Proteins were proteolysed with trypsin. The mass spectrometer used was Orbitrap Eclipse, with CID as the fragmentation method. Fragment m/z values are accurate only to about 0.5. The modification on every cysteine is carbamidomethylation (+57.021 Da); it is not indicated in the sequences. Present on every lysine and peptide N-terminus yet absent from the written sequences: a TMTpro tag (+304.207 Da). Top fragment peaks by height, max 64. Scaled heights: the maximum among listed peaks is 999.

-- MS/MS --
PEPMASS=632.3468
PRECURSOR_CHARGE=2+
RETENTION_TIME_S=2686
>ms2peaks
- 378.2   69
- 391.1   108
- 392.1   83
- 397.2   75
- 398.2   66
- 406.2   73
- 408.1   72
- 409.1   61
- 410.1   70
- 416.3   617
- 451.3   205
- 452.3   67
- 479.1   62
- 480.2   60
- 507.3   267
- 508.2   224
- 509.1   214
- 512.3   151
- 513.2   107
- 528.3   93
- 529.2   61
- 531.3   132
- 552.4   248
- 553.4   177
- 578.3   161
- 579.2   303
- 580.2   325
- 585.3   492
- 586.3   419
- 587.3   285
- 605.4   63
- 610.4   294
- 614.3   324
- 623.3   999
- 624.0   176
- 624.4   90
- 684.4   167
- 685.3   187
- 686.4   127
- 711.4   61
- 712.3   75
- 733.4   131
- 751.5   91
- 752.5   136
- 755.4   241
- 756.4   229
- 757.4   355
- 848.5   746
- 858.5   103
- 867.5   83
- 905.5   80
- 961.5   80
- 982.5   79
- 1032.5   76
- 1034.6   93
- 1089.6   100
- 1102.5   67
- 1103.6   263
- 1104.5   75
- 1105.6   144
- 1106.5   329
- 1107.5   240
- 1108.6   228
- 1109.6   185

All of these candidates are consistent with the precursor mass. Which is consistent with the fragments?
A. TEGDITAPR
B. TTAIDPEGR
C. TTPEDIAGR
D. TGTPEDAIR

TTPEDIAGR, listed as C. Matched b and y fragment ions: 3 for A, 8 for B, 11 for C and 4 for D.

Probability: 99%
Peak identities: 623.3: prec-18^2+; 848.5: b5; 416.3: y4; 757.4: y7; 507.3: b2; 531.3: y5; 733.4: b4; 858.5: y8; 1089.6: b8; 961.5: b6; 1032.5: b7; 406.2: b1; 378.2: a1; 479.1: a2